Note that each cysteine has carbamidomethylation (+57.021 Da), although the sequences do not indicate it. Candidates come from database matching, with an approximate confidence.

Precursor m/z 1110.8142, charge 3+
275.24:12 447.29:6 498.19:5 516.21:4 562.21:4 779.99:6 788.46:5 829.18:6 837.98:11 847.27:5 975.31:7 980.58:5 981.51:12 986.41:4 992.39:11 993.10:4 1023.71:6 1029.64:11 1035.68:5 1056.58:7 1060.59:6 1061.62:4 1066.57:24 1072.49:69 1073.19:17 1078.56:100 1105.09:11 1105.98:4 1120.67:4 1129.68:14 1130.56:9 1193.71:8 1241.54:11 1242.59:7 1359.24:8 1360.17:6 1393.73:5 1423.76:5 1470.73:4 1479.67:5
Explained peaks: no ion series assigned
Peptide: no confident match

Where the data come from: This sample is of Homo sapiens origin. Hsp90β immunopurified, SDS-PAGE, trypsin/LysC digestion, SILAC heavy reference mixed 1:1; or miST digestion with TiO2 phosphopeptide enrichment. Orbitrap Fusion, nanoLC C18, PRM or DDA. The data come from Orbitrap Fusion. MS2 resolution: low (0.5 m/z tolerance).